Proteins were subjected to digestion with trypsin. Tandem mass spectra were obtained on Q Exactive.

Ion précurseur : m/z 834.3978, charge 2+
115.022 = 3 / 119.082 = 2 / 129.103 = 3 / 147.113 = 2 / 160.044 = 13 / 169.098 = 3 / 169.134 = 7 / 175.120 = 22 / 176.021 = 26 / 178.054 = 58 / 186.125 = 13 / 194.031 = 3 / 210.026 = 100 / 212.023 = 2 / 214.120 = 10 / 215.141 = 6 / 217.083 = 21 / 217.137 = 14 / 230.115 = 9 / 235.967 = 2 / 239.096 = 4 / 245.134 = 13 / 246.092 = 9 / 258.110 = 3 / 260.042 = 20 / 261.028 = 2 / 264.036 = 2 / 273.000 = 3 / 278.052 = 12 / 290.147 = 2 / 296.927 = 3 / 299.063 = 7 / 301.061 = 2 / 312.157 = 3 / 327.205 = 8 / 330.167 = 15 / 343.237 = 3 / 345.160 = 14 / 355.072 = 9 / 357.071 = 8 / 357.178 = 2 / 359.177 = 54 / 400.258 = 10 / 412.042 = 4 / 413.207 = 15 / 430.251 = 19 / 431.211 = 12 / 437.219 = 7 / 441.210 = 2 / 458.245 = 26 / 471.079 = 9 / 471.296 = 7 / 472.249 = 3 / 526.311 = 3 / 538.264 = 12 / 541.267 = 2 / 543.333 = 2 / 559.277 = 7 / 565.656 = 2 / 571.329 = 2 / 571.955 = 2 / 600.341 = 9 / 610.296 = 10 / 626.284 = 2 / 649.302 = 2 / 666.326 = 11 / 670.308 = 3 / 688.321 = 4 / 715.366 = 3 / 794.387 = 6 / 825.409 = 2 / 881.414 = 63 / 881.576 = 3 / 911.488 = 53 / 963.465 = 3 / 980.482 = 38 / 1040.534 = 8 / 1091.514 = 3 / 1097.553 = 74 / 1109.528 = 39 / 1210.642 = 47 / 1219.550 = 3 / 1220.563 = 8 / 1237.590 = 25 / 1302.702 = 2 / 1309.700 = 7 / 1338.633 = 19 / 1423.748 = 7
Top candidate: TDLTQEVSQQTFDR (prob. 99%)
Mods: none
Elemental formula: C69H110N20O28
Intensity explained: 32%
Backbone bonds with an ion: 12 of 13
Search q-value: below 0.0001
Precursor neutral mass: 1666.781 Da
Peak identities: 175.120 is y1; 217.083 is b2; 290.147 is y2; 312.157 is b3-H2O; 330.167 is b3; 357.178 is QEV internal; 413.207 is b4-H2O; 431.211 is b4; 437.219 is y3; 441.210 is y7²⁺; 538.264 is y4; 541.267 is b5-H2O; 559.277 is b5; 610.296 is y10-H2O²⁺; 649.302 is y5-NH3; 666.326 is y5; 670.308 is b6-H2O; 688.321 is b6; 794.387 is y6; 825.409 is p-H2O²⁺; 881.414 is y7; 963.465 is y8-NH3; 980.482 is y8; 1091.514 is y9-H2O; 1109.528 is y9; 1220.563 is y10-NH3; 1237.590 is y10; 1338.633 is y11
Probably co-isolated: IMNVIGEPVDEAGPVK (2+), giving 147.113 is y1; 245.134 is b2; 343.237 is y3; 359.177 is b3; 400.258 is y4; 458.245 is b4; 471.296 is y5; 571.329 is b5; 600.341 is y6; 715.366 is y7; 911.488 is y9; 1040.534 is y10; 1097.553 is y11; 1210.642 is y12; 1309.700 is y13; 1423.748 is y14